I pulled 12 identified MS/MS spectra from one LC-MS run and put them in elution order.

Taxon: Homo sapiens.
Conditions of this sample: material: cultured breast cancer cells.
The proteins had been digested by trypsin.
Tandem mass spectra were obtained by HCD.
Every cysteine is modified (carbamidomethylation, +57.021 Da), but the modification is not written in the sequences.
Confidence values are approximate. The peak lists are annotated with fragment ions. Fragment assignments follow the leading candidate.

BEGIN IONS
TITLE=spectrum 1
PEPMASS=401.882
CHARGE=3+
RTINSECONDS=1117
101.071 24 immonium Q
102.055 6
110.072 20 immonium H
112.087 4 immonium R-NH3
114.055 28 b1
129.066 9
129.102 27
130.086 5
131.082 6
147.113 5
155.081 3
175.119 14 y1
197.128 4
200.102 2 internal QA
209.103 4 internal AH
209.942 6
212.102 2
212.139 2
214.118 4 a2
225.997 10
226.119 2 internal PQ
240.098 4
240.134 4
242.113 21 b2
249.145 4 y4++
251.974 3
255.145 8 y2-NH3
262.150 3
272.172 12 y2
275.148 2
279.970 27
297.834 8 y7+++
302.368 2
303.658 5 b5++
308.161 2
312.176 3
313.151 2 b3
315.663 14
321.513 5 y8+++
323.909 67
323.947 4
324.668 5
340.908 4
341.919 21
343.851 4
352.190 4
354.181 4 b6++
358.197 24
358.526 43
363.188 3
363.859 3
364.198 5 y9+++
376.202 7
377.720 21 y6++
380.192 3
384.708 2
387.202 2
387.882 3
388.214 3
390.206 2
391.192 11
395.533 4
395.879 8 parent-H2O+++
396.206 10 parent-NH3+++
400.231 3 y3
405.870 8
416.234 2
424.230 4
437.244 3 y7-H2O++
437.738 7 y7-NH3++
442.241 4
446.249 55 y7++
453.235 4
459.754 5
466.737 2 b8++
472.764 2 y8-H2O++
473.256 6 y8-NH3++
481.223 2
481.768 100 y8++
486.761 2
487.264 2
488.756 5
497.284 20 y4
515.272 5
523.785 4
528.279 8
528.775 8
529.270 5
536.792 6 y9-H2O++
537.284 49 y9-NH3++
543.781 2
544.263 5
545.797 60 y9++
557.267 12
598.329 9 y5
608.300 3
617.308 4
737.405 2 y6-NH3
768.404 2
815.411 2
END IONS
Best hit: [Acetyl]-AQAHRTPQPR
Confidence: 99%

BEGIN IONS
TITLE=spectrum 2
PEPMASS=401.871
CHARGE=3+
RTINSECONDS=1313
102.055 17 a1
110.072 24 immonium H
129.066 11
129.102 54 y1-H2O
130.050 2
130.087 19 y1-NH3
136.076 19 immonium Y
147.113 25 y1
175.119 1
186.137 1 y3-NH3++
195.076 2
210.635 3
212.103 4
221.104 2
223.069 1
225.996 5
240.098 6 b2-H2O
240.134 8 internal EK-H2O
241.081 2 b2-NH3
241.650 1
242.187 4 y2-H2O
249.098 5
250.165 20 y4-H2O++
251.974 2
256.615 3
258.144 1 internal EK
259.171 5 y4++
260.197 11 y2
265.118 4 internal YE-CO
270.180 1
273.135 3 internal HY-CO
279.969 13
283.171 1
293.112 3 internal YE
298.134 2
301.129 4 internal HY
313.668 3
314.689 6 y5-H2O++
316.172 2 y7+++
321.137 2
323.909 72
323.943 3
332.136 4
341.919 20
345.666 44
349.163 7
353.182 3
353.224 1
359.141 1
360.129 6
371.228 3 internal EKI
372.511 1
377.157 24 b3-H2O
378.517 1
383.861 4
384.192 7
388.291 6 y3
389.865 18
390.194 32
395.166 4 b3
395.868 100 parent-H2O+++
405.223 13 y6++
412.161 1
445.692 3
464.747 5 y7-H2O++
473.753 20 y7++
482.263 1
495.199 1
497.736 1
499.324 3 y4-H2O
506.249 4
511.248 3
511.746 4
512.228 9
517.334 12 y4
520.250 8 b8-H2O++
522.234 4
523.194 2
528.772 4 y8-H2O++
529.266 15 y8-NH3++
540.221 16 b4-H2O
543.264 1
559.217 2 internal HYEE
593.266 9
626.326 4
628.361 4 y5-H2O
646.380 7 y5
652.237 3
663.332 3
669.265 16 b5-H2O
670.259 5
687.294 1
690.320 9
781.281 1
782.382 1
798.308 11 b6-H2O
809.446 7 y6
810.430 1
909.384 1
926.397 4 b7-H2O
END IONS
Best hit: EQHYEEKIK
Confidence: 99%

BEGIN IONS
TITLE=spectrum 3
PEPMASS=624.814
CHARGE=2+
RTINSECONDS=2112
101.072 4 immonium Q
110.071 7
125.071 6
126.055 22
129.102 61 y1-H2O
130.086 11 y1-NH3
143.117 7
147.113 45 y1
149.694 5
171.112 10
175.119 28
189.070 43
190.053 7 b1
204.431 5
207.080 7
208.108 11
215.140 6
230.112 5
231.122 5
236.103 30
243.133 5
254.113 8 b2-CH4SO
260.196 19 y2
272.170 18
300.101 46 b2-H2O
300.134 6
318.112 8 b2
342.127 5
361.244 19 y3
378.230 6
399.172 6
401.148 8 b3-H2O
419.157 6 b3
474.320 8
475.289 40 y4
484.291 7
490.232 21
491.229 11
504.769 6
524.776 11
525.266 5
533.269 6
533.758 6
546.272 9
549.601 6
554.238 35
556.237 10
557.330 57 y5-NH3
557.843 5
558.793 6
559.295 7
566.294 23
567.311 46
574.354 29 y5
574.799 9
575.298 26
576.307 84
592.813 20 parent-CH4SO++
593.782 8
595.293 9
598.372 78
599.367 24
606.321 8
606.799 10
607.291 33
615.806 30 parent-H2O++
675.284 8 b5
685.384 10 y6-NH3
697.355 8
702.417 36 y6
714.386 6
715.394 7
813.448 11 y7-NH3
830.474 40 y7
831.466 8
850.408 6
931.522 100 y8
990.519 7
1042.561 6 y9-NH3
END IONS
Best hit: [Acetyl]-M[Oxidation]QTQQVNTLK
Confidence: 99%

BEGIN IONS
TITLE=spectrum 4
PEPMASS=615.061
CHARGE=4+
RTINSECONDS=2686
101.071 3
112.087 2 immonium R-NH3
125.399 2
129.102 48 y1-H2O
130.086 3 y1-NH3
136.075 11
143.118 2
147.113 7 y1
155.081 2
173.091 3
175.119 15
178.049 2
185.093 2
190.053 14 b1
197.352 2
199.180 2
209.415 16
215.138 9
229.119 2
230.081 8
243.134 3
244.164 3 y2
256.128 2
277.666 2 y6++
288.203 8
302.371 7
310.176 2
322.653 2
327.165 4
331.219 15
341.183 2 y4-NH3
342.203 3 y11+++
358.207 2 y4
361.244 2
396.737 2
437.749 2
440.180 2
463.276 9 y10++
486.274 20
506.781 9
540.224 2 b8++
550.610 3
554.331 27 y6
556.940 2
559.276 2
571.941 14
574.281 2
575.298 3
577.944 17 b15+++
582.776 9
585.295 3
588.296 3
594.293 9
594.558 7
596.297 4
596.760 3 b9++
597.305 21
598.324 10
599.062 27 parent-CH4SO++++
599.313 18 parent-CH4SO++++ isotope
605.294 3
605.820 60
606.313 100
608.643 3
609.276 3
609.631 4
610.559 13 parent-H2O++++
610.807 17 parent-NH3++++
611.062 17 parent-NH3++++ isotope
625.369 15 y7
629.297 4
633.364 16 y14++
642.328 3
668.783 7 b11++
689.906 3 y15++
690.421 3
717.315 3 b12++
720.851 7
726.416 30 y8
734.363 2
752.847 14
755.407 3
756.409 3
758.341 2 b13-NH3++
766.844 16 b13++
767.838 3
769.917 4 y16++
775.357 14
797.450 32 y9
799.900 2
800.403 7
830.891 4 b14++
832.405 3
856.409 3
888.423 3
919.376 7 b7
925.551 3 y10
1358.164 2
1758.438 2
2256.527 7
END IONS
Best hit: [Acetyl]-M[Oxidation]DRSKENCISGPVKATAPVGGPK
Confidence: 99%

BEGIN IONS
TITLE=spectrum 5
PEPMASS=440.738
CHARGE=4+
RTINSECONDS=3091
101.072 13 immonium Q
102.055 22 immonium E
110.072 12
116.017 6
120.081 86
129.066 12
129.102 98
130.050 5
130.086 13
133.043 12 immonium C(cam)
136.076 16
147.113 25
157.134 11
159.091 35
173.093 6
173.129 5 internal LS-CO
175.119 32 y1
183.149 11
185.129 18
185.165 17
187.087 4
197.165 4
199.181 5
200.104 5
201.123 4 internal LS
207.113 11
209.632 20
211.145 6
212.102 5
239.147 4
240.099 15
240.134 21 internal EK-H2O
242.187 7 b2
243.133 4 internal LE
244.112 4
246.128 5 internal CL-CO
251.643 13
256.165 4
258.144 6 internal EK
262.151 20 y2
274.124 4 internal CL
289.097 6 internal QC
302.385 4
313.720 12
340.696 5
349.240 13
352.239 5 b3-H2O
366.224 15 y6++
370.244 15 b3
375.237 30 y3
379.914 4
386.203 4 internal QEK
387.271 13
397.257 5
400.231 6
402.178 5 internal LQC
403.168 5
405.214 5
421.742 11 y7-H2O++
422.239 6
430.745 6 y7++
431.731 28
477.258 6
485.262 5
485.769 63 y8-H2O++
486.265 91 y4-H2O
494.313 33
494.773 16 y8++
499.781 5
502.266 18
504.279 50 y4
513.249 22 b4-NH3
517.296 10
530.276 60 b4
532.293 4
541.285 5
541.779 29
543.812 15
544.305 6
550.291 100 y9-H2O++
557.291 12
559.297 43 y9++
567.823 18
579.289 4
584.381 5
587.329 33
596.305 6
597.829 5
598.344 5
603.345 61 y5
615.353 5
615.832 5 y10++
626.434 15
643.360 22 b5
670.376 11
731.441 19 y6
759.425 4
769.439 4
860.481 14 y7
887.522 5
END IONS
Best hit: KLQCLEQEKVELSR
Confidence: 99%

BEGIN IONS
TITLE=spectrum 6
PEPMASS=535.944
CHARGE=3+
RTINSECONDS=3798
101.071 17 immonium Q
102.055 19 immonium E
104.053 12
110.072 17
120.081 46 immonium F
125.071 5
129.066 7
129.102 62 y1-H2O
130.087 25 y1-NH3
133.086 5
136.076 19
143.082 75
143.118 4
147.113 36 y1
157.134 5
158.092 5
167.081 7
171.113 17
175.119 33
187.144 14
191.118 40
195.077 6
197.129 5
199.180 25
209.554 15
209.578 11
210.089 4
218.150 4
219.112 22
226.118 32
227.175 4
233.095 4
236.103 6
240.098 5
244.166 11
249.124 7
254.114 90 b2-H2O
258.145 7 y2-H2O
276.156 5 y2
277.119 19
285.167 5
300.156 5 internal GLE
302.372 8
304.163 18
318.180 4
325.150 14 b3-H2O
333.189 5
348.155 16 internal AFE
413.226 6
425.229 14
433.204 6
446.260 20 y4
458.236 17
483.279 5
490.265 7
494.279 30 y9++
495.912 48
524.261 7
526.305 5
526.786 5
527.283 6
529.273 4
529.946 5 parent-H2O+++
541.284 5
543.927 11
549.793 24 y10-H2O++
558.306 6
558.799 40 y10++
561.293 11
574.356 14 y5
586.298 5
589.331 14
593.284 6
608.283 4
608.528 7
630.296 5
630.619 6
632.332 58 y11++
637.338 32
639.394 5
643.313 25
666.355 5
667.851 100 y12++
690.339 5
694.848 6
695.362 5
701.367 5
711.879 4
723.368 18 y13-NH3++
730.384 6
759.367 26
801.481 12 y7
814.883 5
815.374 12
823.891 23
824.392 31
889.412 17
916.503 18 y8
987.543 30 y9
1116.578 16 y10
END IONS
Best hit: [Acetyl]-TQAFEADNLKGLEK
Confidence: 99%

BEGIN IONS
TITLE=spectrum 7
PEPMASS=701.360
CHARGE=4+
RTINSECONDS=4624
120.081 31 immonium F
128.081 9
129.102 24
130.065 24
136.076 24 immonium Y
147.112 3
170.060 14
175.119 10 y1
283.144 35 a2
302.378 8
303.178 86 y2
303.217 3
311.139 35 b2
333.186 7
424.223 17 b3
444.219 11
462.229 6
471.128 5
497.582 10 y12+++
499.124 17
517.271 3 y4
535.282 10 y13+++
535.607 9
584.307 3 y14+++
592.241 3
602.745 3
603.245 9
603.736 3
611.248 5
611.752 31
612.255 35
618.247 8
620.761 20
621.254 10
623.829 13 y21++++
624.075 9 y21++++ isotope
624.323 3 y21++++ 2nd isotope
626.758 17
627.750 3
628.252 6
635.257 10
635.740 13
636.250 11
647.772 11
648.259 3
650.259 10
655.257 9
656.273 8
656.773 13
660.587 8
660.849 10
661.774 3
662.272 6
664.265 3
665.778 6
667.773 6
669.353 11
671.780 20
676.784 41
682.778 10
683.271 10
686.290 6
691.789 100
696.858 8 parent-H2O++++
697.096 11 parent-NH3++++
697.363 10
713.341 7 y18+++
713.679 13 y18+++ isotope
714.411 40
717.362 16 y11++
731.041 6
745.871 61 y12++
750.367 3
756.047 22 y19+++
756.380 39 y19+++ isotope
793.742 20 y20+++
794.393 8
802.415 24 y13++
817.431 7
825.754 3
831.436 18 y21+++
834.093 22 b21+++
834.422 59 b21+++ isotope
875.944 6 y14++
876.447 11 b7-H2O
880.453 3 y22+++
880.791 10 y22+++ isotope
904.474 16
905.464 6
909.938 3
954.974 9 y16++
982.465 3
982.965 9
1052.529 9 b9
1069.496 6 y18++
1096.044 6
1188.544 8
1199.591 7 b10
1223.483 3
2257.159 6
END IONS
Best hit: YFLLKNDGTFIGYKERPQDVDQR
Confidence: 99%

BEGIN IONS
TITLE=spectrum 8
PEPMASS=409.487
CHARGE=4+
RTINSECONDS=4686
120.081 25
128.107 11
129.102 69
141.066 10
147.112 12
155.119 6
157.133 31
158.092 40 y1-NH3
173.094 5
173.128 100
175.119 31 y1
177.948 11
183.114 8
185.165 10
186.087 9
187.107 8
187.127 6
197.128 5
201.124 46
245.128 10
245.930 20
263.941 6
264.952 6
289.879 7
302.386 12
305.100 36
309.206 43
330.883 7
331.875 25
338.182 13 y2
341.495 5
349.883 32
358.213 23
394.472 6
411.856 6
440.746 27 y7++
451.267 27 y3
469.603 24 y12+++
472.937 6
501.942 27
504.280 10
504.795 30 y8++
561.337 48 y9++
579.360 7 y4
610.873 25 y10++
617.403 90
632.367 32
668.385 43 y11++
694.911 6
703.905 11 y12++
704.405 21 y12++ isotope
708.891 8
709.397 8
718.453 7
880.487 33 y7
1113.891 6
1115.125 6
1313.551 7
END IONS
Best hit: LNADVLKTAEKLYR with an M+1 precursor
Confidence: 90%

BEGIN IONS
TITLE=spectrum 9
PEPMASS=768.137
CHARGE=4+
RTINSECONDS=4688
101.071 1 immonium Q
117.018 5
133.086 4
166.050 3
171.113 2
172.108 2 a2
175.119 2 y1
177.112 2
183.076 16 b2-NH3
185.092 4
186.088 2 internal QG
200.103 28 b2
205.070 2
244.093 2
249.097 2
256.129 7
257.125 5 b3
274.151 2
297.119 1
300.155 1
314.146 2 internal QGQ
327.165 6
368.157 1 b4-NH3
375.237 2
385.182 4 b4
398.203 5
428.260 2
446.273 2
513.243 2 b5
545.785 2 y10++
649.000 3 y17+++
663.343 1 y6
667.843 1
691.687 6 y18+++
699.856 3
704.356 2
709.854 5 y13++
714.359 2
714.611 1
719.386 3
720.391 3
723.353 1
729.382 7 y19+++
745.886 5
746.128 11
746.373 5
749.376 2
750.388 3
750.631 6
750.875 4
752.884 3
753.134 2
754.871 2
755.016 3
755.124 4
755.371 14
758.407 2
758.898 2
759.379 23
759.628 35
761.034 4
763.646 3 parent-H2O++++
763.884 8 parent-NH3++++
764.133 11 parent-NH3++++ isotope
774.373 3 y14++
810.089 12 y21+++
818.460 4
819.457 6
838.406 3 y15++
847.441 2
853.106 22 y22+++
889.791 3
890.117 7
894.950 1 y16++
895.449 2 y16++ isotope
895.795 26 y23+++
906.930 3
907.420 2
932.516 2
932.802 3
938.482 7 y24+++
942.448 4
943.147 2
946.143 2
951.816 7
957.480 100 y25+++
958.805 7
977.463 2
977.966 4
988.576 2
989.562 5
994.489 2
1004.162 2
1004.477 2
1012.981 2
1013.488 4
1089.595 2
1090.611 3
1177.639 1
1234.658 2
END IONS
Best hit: AQGQQEELLQRLQEAQEREAATASQTR
Confidence: 99%

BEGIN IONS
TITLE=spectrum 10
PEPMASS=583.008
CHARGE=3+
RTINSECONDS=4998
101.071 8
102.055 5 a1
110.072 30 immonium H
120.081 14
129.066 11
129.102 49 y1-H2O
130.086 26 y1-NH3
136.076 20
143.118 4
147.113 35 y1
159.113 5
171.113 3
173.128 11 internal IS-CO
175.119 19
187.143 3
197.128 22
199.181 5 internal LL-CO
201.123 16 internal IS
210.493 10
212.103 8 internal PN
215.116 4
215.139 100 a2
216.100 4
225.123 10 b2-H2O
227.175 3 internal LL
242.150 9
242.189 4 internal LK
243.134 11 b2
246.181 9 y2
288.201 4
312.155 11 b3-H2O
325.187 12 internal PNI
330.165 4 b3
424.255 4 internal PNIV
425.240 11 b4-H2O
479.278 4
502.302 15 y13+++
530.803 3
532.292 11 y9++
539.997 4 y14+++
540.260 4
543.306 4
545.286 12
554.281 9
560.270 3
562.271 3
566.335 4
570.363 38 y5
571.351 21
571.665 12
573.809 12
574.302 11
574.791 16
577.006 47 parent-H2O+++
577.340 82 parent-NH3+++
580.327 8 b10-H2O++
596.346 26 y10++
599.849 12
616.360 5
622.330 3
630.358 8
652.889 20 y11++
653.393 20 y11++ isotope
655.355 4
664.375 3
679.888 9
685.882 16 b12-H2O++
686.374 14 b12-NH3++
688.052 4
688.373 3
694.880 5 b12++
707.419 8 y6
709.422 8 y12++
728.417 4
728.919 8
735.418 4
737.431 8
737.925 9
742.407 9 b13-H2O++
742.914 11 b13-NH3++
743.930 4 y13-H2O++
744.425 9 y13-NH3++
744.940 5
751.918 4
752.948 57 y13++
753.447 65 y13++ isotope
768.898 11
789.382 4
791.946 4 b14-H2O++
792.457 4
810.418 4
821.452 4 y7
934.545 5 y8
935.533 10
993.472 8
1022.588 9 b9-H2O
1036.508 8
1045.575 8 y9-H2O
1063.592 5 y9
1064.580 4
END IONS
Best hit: EISLLKELNHPNIVK
Confidence: 99%

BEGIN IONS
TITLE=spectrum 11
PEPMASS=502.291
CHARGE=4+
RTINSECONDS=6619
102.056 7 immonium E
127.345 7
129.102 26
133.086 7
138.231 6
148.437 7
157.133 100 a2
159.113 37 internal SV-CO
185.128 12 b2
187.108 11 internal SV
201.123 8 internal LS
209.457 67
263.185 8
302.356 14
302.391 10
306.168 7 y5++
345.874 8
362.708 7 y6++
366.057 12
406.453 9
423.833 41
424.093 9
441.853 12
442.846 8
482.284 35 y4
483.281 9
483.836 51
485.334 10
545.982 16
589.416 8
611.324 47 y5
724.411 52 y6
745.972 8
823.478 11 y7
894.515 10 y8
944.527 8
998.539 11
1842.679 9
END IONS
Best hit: ALSVLKEQLEAVLEGHLR with an M+1 precursor
Confidence: 90%

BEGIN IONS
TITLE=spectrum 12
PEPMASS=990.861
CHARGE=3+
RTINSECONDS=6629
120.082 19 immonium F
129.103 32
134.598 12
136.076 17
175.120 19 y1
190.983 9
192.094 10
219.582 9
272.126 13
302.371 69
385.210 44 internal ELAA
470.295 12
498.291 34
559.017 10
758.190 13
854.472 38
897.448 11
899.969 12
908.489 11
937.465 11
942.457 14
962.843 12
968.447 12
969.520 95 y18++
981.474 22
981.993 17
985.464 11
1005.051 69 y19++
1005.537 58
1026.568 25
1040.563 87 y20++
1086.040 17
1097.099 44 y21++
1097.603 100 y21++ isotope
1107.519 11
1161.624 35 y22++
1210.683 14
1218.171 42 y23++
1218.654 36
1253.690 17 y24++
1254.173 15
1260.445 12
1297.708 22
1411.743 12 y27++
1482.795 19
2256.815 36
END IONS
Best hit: FSQTALELAAPTTFGSLDELAPPRPLAR with an M+1 precursor
Confidence: 90%